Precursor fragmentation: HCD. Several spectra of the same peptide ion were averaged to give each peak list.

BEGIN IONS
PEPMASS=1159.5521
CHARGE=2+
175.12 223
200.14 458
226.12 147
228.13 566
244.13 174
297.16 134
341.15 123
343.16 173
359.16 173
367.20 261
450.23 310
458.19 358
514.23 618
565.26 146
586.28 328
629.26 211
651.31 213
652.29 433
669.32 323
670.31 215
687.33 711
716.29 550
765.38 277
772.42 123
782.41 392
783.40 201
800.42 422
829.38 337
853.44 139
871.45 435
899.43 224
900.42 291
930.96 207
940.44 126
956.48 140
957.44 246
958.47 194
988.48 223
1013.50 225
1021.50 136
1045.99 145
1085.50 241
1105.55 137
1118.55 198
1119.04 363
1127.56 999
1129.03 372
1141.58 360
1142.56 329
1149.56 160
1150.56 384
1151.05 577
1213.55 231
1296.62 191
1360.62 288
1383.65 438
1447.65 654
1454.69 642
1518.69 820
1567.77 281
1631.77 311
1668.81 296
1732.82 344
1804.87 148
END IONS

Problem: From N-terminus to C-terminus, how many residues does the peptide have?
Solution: Peptide length = 20 residues.

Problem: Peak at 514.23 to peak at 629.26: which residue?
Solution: The residue matching the gap of 115.03 is aspartate (D), residue mass 115.03.

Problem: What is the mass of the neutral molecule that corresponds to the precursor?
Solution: From (m/z − 1.00728) × 2 we get 2317.090 Da.

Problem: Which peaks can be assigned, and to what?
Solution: 367.20 y3 +GYK, 514.23 y4 +M[Oxidation], 629.26 y5 +D, 716.29 y6 +S, 829.38 y7 +L, 957.44 y8 +Q, 1085.50 y9 +Q, 1213.55 y10 +Q, 1360.62 y11 +F, 1447.65 y12 +S, 1518.69 y13 +A, 1631.77 y14 +I, 1732.82 y15 +T, 930.96 y16++ +K, 988.48 y17++ +D, 1045.99 y18++ +D, 228.13 b2 +NL, 343.16 b3 +D, 458.19 b4 +D, 586.28 b5 +K, 687.33 b6 +T, 800.42 b7 +I, 871.45 b8 +A, 1105.55 b10 +SF, 1804.87 b16, 450.23 y4-CH4SO, 565.26 y5-CH4SO, 652.29 y6-CH4SO, 765.38 y7-CH4SO, 1021.50 y9-CH4SO, 1149.56 y10-CH4SO, 1296.62 y11-CH4SO, 1383.65 y12-CH4SO, 1454.69 y13-CH4SO, 1567.77 y14-CH4SO, 1668.81 y15-CH4SO, 956.48 y17-CH4SO++, 669.32 b6-H2O, 782.41 b7-H2O, 853.44 b8-H2O, 200.14 a2, 772.42 a7, 1127.56 p-CH4SO++, 1151.05 p-NH3++, 244.13 DK internal, 359.16 DDK internal, 670.31 b6-H2O M+1, 783.40 b7-H2O M+1

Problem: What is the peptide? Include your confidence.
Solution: NLDDKTIASFQQQLSDM[Oxidation]GYK
Confidence: very high
Other candidates: none found

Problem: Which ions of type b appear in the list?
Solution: b2, b3, b4, b5, b6, b7, b8, b10 and b16.

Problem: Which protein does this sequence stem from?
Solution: Isocitrate lyase (aceA, P0A9G6), residues 327 to 346.

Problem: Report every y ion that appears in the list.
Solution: y3, y4, y5, y6, y7, y8, y9, y10, y11, y12, y13, y14, y15, y16, y17 and y18.